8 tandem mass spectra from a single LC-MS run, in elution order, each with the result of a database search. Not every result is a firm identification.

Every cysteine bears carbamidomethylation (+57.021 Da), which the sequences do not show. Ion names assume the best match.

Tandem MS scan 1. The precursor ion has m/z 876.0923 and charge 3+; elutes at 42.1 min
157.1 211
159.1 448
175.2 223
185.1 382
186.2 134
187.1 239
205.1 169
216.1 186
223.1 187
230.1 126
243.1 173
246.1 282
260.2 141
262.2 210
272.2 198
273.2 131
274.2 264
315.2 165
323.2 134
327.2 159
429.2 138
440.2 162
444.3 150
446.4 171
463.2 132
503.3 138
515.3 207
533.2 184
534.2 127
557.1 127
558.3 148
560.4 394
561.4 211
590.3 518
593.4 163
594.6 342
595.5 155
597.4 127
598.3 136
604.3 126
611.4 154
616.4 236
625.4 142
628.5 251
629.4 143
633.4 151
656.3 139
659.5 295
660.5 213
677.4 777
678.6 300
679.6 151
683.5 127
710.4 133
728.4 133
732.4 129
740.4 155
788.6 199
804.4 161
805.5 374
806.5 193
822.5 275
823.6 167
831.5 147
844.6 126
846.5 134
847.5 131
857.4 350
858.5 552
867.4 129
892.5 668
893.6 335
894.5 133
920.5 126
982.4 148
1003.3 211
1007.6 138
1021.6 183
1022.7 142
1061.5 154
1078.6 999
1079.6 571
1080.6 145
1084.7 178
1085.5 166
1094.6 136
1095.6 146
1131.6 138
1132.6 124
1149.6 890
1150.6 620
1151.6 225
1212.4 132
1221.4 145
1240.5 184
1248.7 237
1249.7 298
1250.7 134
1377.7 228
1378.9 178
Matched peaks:
175.2,y1+ +R
262.2,y2+ +S
446.4,y4+ +AL
533.2,y5+ +S
590.3,y6+ +G
677.4,y7+ +S
805.5,y8+ +Q
892.5,y9+ +S
1021.6,y10+ +E
1078.6,y11+ +G
1149.6,y12+ +A
1248.7,y13+ +V
1003.3,y20++
1084.7,y21++ +Y
1221.4,y23++ +SW
185.1,b2+ +LA
272.2,b3+ +S
1249.7,b11+
1377.7,b12+ +Q
867.4,b16++
515.3,y5-H2O+
1061.5,y11-NH3+
732.4,b6-H2O+
858.5,b16-H2O++
593.4,a5+
157.1,a2+ or y1-H2O+
159.1,immonium W
678.6,y7+ iso1
806.5,y8+ iso1
893.6,y9+ iso1
1022.7,y10+ iso1
1079.6,y11+ iso1
1150.6,y12+ iso1
1250.7,b11+ iso1
1378.9,b12+ iso1
Potential peptides:
* LASWYEANKDAQVAGESQSGSALSR picked at isotope +1	95%
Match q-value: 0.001 | Protein's organism: Trypanosoma brucei | Order taken from the database: L1-A2, E6-A11, A22-L23

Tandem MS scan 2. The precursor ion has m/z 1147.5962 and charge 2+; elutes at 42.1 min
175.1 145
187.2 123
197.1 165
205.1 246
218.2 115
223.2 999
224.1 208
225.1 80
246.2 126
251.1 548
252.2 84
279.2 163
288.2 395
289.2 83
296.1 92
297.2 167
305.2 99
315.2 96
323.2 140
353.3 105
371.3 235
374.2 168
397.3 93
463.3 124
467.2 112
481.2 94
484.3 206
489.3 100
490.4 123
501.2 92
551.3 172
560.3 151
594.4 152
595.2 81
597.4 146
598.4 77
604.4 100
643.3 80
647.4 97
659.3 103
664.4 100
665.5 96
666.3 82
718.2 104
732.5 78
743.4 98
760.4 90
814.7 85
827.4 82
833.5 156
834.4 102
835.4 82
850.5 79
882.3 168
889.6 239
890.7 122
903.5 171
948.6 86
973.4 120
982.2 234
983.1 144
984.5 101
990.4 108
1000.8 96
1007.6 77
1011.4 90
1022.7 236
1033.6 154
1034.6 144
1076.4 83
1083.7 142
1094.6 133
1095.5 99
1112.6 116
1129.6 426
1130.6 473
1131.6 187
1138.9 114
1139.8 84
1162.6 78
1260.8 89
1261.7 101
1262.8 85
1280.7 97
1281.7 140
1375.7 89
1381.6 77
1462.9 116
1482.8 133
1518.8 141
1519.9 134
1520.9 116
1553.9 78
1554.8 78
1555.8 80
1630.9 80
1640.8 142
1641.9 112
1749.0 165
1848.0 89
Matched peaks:
218.2,y2+ +AK
374.2,y4+ +GV
489.3,y5+ +D
604.4,y6+ +D
732.5,y7+ +Q
833.5,y8+ +T
1033.6,y10+ +SL
1260.8,y12+ +VQ
1375.7,y13+ +N[Deamidated]
760.4,y15++ +GS
1749.0,y17+ +TQ
1848.0,y18+ +V
1022.7,y20++ +PV
251.1,b2+ +HI
647.4,b6+
1261.7,b12+
223.2,a2+
1138.9,precursor-H2O++
834.4,y8+ iso1
1262.8,b12+ iso1
Potential peptides:
* HIPVVTQGSN[Deamidated]VQSLTQDDGVAK	50%
* HIPVVTQGSNVQSLTQ[Deamidated]DDGVAK	30%
* HIPVVTQGSNVQ[Deamidated]SLTQDDGVAK	10%
The doubt is over which residue is modified.
Protein's organism: Bos taurus

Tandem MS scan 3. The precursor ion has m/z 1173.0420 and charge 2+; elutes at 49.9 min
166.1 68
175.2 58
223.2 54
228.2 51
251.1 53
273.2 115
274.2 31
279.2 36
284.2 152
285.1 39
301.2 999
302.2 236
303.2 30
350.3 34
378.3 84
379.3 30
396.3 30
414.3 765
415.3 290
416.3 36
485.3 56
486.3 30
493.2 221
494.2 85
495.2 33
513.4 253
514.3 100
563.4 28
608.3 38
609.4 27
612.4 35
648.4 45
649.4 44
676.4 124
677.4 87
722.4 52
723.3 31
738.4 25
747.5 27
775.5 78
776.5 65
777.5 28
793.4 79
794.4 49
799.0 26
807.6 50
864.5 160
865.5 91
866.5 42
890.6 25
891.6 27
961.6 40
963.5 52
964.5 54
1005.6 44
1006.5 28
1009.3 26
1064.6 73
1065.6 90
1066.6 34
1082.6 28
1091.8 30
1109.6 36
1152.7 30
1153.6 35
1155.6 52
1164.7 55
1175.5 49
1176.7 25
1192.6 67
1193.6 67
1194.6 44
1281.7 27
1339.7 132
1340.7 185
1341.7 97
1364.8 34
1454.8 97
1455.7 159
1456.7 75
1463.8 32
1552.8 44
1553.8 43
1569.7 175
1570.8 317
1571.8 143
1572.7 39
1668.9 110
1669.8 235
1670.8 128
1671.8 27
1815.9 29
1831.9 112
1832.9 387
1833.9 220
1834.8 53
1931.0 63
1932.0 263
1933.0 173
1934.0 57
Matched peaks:
175.2,y1+ +R
493.2,y4+ +SCA
608.3,y5+ +D
722.4,y6+ +N
793.4,y7+ +A
864.5,y8+ +A
963.5,y9+ +V
1064.6,y10+ +T
1192.6,y11+ +Q
1339.7,y12+ +F
1454.8,y13+ +D
1569.7,y14+ +D
1668.9,y15+ +V
1831.9,y16+ +Y
1931.0,y17+ +V
301.2,b2+ +YH
414.3,b3+ +I
513.4,b4+ +V
676.4,b5+ +Y
775.5,b6+ +V
890.6,b7+ +D
1005.6,b8+ +D
1152.7,b9+ +F
228.2,y2-H2O+
1175.5,y11-NH3+
1552.8,y14-NH3+
284.2,b2-NH3+
396.3,b3-H2O+
1364.8,b11-NH3+
1463.8,b12-NH3+
273.2,a2+
485.3,a4+
648.4,a5+
747.5,a6+
415.3,b3+ iso1
494.2,y4+ iso1
514.3,b4+ iso1
723.3,y6+ iso1
794.4,y7+ iso1
865.5,y8+ iso1
1006.5,b8+ iso1
1176.7,y11-NH3+ iso1
1553.8,y14-NH3+ iso1
Potential peptides:
* YHIVYVDDFQTVAANDSCAR picked at isotope +1	65%
* YHIVYVDDFQ[Deamidated]TVAANDSCAR	20%
Either deamidation, or the instrument picked a heavier isotope.
Protein's organism: Trypanosoma brucei

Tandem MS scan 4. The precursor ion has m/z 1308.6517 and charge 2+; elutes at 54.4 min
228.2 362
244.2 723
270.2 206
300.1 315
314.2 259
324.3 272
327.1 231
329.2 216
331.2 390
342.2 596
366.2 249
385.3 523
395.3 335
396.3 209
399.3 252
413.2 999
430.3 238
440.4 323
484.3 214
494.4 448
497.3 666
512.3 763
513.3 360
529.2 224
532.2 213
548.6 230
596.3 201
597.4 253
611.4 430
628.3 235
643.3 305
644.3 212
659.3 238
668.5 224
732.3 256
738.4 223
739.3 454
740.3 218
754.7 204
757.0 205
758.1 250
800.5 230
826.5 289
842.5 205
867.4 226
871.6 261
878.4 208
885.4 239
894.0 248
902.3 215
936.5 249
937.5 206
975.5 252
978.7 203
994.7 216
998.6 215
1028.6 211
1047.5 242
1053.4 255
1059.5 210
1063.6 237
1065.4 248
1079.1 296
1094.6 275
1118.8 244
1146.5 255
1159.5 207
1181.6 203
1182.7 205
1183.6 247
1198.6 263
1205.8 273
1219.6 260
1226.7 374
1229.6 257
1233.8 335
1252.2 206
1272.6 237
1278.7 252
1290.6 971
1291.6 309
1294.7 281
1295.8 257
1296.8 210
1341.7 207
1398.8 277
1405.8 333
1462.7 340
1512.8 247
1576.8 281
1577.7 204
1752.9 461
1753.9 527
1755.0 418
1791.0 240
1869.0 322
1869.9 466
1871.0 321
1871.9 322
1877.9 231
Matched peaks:
244.2,y2+ +PK
440.4,y4+ +PV
497.3,y5+ +G
596.3,y6+ +V
800.5,y8+ +GM[Oxidation]
1059.5,y11+ +GSD
1146.5,y12+ +S
1290.6,y14+ +GS
1405.8,y15+ +N[Deamidated]
1462.7,y16+ +G
1576.8,y17+ +N
1877.9,y20+ +STL
342.2,b3+ +ELV
413.2,b4+ +A
512.3,b5+ +V
611.4,b6+ +V
739.3,b7+ +Q
826.5,b8+ +S
1272.6,y14-H2O+
324.3,b3-H2O+
395.3,b4-H2O+
494.4,b5-H2O+
314.2,a3+
385.3,a4+
484.3,a5+
1183.6,a12+
740.3,b7+ iso1
1291.6,y14+ iso1
1577.7,y17+ iso1
Potential peptides:
* ELVAVVQSTLNGN[Deamidated]GSSGSDGM[Oxidation]VGPVPK	90%
* ELVAVVQSTLN[Deamidated]GNGSSGSDGM[Oxidation]VGPVPK	5%
The doubt is over which residue is modified.
Precursor mass error: +5.3 ppm | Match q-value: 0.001 | Protein's organism: Trypanosoma brucei | Order taken from the database: E1-V3, T9-L10, G14-S15, G17-D19, G20-M21, P24-V25, P26-K27

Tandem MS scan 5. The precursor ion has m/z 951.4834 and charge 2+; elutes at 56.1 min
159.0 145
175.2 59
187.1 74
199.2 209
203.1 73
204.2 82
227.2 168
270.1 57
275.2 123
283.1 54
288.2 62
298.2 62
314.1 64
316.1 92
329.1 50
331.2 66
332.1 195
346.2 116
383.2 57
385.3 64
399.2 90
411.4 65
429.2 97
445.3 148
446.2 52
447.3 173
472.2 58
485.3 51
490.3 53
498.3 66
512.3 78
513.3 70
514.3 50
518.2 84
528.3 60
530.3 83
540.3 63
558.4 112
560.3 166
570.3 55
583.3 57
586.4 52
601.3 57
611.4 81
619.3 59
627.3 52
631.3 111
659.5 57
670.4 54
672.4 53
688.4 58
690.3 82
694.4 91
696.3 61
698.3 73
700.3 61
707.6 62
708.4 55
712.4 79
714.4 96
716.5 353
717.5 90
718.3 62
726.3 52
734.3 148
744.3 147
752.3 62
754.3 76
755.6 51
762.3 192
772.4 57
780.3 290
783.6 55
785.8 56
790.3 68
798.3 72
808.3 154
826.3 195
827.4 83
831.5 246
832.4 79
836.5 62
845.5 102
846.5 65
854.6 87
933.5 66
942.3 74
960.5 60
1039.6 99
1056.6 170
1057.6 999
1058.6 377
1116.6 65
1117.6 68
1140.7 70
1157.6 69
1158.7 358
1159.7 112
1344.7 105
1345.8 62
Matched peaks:
204.2,y2+ +GK
275.2,y3+ +A
346.2,y4+ +A
447.3,y5+ +T
560.3,y6+ +L
659.5,y7+ +V
716.5,y8+ +G
831.5,y9+ +N[Deamidated]
960.5,y10+ +E
1057.6,y11+ +P
1158.7,y12+ +T
1344.7,y13+ +W
227.2,b2+ +LL
429.2,b4+ +SD
558.4,b5+ +E
744.3,b6+ +W
845.5,b7+ +T
187.1,y2-NH3+
329.1,y4-NH3+
1039.6,y11-H2O+
1140.7,y12-H2O+
411.4,b4-H2O+
540.3,b5-H2O+
726.3,b6-H2O+
199.2,a2+
530.3,a5+
159.0,immonium W
717.5,y8+ iso1
832.4,y9+ iso1
846.5,b7+ iso1
1058.6,y11+ iso1
1159.7,y12+ iso1
1345.8,y13+ iso1
Potential peptides:
* LLSDEWTPEN[Deamidated]GVLTAAGK	98%
Precursor mass error: +5.5 ppm | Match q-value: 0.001 | Order taken from the database: S3-D4, G17-K18

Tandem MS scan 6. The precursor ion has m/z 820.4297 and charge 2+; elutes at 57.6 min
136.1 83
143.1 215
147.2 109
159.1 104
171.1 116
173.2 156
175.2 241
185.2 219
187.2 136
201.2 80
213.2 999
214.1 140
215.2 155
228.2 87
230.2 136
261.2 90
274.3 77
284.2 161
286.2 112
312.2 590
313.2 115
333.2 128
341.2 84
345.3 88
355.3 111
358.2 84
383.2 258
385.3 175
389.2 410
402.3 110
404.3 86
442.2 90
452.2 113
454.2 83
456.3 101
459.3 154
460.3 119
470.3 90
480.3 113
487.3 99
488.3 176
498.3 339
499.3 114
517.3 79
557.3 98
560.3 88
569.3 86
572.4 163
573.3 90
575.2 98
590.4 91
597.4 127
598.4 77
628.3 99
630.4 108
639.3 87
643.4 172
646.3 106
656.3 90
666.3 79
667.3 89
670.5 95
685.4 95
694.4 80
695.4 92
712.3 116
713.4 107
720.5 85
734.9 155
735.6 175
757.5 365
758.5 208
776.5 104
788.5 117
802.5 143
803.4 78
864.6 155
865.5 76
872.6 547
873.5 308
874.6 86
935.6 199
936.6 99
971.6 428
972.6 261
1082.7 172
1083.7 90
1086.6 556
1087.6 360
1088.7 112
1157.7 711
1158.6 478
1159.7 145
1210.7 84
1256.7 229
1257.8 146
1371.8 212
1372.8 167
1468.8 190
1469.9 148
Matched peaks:
175.2,y1+ +R
274.3,y2+ +V
345.3,y3+ +A
459.3,y4+ +N
572.4,y5+ +L
643.4,y6+ +A
757.5,y7+ +N
872.6,y8+ +D
971.6,y9+ +V
1086.6,y10+ +D
1157.7,y11+ +A
1256.7,y12+ +V
1371.8,y13+ +D
1468.8,y14+ +P
734.9,y14++
171.1,b2+ +AV
383.2,b4+ +PD
864.6,b9-H2O+
143.1,a2+
355.3,a4+
758.5,y7+ iso1
873.5,y8+ iso1
972.6,y9+ iso1
1087.6,y10+ iso1
1158.6,y11+ iso1
1257.8,y12+ iso1
1372.8,y13+ iso1
1469.9,y14+ iso1
Potential peptides:
* AVPDVADVDNALNAVR picked at isotope +1	99%
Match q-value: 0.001 | Protein's organism: Trypanosoma brucei | Order taken from the database: A1-V2

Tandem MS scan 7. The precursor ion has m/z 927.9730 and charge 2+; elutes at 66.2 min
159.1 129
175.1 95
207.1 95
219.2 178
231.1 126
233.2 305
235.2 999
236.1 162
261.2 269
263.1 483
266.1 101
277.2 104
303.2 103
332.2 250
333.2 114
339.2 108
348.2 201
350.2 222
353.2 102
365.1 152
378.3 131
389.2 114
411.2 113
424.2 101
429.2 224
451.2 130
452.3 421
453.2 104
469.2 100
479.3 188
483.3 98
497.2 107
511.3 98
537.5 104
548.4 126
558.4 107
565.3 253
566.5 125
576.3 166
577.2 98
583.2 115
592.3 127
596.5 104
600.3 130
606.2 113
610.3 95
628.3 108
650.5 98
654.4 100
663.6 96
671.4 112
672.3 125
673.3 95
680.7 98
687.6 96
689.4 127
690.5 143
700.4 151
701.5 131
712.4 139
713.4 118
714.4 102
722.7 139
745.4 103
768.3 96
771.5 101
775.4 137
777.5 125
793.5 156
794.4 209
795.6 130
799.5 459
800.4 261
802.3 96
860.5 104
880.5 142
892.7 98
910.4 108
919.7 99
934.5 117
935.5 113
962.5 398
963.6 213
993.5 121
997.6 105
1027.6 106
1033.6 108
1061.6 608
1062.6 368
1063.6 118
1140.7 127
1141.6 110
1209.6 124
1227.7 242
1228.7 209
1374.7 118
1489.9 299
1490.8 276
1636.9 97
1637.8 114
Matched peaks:
219.2,y2+ +LS
596.5,y5+ +TEF
794.4,y7+ +PT
263.1,b2+ +YV
350.2,b3+ +S
497.2,b4+ +F
610.3,b5+ +L
768.3,b7+ +SA
962.5,b9+ +GH
1061.6,b10+ +V
1489.9,b14+
1636.9,b15+ +F
348.2,y3-H2O+
1227.7,y12-H2O+
332.2,b3-H2O+
479.3,b4-H2O+
592.3,b5-H2O+
235.2,a2+
1033.6,a10+
1140.7,b11-H2O+ or y11-H2O+
795.6,y7+ iso1
963.6,b9+ iso1
1062.6,b10+ iso1
1228.7,y12-H2O+ iso1
1490.8,b14+ iso1
1637.8,b15+ iso1
Potential peptides:
* YVSFLSAGHVPTTEFLS	99%
Precursor mass error: +6.2 ppm | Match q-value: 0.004 | Protein's organism: Trypanosoma brucei | Specificity: one end was not made by the enzyme | Order taken from the database: Y1-V2, S6-A7, G8-H9, P11-T12, T13-E14, L16-S17

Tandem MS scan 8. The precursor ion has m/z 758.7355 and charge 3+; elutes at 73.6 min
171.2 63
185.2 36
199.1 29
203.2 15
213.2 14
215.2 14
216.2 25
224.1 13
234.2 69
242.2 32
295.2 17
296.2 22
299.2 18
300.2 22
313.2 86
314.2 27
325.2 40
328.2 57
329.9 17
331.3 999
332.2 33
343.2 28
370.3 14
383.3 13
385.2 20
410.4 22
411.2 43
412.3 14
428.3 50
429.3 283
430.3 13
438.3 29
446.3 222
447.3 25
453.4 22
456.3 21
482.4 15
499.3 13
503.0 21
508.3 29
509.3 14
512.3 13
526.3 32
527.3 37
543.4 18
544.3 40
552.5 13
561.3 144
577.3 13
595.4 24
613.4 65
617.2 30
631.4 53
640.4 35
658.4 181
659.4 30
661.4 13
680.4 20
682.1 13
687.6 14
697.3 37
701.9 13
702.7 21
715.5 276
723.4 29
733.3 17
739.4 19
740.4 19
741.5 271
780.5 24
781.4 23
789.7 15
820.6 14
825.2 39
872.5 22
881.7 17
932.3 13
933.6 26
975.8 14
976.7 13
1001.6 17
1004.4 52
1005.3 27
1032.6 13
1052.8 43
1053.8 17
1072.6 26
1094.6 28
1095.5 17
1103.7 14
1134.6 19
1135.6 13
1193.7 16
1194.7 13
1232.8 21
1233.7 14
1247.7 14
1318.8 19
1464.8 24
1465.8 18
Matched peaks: no assignments
Potential peptides: not identified

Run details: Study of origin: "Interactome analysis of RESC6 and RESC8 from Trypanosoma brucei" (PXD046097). The sample comes from Trypanosoma brucei. Biotin labelling (100 µM, 20 min), mitochondrial isolation, streptavidin bead pulldown, SDS-aided on-bead precipitation and trypsin digestion; nano-LC on a 65 cm CSH C18 column, Orbitrap Fusion Lumos, DDA with HCD and ion trap MS2. Digestion: trypsin. The spectra come from Orbitrap Fusion Lumos, and fragmentation was by HCD. The fragment scans are low resolution (about ±0.5 m/z).